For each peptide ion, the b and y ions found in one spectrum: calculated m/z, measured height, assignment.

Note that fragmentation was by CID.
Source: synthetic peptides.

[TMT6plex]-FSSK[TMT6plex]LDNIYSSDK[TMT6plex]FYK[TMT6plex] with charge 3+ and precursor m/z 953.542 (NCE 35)
376.2757 22 y1
377.2386 8 b1
454.7839 5 b4²⁺
464.2707 3 b2
511.3260 4 b5²⁺
522.3363 77 y4²⁺
539.3391 18 y2
551.3027 3 b3
568.8394 69 b6²⁺
579.8498 7 y5²⁺
623.3658 6 y6²⁺
625.8609 35 b7²⁺
666.8818 14 y7²⁺
682.4030 25 b8²⁺
686.4075 17 y3
748.4135 20 y8²⁺
763.9346 11 b9²⁺
804.9555 8 y9²⁺
807.4506 12 b10²⁺
850.9666 5 b11²⁺
861.9770 100 y10²⁺
908.5605 42 b4
919.4905 14 y11²⁺
976.0325 6 y12²⁺
1021.6447 9 b5
1043.6654 40 y4
1087.1090 17 b13²⁺
1136.6716 77 b6
1154.6614 7 y13²⁺
1158.6923 8 y5
1160.6432 25 b14²⁺
1198.1775 10 y14²⁺
1241.6935 15 y15²⁺
1242.1749 50 b15²⁺
1245.7244 12 y6
1250.7145 16 b7
1332.7563 22 y7
1363.7986 11 b8
1495.8197 13 y8
1526.8619 7 b9
1608.9038 2 y9
1613.8939 2 b10
1700.9259 1 b11
1722.9467 18 y10
1815.9529 31 b12
1837.9736 2 y11
1951.0577 1 y12

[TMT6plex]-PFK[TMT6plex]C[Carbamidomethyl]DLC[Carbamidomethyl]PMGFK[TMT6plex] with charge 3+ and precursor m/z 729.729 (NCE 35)
376.2757 9 y1
404.7331 3 y5²⁺
416.2783 2 b3²⁺
474.2914 2 b2
484.7484 2 y6²⁺
496.2936 1 b4²⁺
523.3442 5 y2
553.8071 100 b5²⁺
580.3656 17 y3
598.8039 1 y8²⁺
610.3491 14 b6²⁺
690.3644 54 b7²⁺
711.4061 11 y4
738.8908 2 b8²⁺
804.4111 9 b9²⁺
808.4589 45 y5
832.9218 7 b10²⁺
857.4482 3 y10²⁺
906.4560 6 b11²⁺
930.9824 1 y11²⁺
968.4895 7 y6
1081.5736 22 y7
1106.6069 3 b5
1196.6005 1 y8
1219.6909 2 b6
1379.7216 3 b7

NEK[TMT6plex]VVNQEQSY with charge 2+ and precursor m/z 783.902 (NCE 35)
269.1132 4 y2
397.1718 9 y3
400.2474 2 b5²⁺
457.2689 3 b6²⁺
521.2982 7 b7²⁺
526.2144 7 y4
585.8195 16 b8²⁺
601.3507 27 b3
649.8488 80 b9²⁺
654.2729 15 y5
662.3589 10 y9²⁺
693.3647 100 b10²⁺
700.4191 37 b4
726.8802 4 y10²⁺
768.3159 51 y6
799.4875 90 b5
867.3843 17 y7
913.5305 28 b6
966.4527 14 y8
1041.5890 39 b7
1170.6316 36 b8
1298.6902 3 b9
1323.7106 2 y9

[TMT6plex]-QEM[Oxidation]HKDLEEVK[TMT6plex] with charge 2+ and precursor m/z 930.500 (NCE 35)
358.2288 2 b1
376.2757 24 y1
475.3441 2 y2
487.2714 6 b2
507.7474 3 b6²⁺
604.3867 3 y3
613.8508 3 y8²⁺
628.8108 2 b8²⁺
687.3685 8 y9²⁺
733.4293 3 y4
742.8663 100 b10²⁺
751.8898 2 y10²⁺
771.3657 2 b4
846.5134 5 y5
899.4606 46 b5
1014.4876 11 b6
1127.5717 2 b7
1256.6143 3 b8
1373.7296 3 y9
1385.6569 5 b9
1484.7252 7 b10
1502.7722 2 y10

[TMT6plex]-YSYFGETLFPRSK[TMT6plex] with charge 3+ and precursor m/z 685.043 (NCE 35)
358.7345 16 y4²⁺
376.2757 27 y1
393.2336 16 b1
432.2687 11 y5²⁺
463.3078 14 y2
480.2656 19 b2
603.8558 3 y8²⁺
619.4089 8 y3
632.3666 27 y9²⁺
643.3289 22 b3
705.9008 19 y10²⁺
716.4617 16 y4
787.4324 38 y11²⁺
790.3973 27 b4
795.9113 8 b11²⁺
830.9484 100 y12²⁺
839.4274 8 b12²⁺
847.4188 22 b5
863.5300 14 y5
976.4614 62 b6
1077.5090 22 b7
1190.5931 14 b8
1263.7258 5 y9
1337.6615 8 b9

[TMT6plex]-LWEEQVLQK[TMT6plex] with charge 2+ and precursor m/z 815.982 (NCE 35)
343.2543 51 b1
358.7470 2 y4²⁺
376.2757 69 y1
487.2976 17 y6²⁺
504.3343 46 y2
529.3336 31 b2
617.4184 88 y3
644.8586 3 y8²⁺
658.3762 68 b3
716.4868 42 y4
787.4188 100 b4
844.5453 41 y5
915.4774 63 b5
973.5880 65 y6
1014.5458 80 b6
1102.6306 57 y7
1127.6299 52 b7
1255.6884 42 b8
1288.7098 81 y8

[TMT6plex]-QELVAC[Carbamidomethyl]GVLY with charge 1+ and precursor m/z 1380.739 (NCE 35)
487.2714 10 b2
600.3555 18 b3
699.4238 27 b4
770.4610 23 b5
930.4916 17 b6
987.5131 24 b7
1086.5815 82 b8
1199.6655 100 b9

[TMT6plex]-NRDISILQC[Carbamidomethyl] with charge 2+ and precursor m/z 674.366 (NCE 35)
307.1071 7 y2
344.2131 3 b1
364.7163 3 b4²⁺
408.2323 4 b5²⁺
420.1911 6 y3
464.7743 12 b6²⁺
500.3142 5 b2
502.7633 1 y8²⁺
521.3163 27 b7²⁺
533.2752 2 y4
585.3456 100 b8²⁺
615.3412 33 b3
620.3073 77 y5
728.4252 5 b4
733.3913 7 y6
815.4573 4 b5
928.5413 13 b6
1004.5193 7 y8
1041.6254 18 b7
1169.6840 10 b8

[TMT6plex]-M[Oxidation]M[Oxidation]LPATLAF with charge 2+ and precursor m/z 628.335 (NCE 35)
237.1234 9 y2
350.2074 9 y3
377.2056 55 b1
451.2551 9 y4
524.2410 45 b2
637.3251 36 b3
805.4150 27 b5
879.4645 100 y8
906.4626 36 b6
1019.5467 36 b7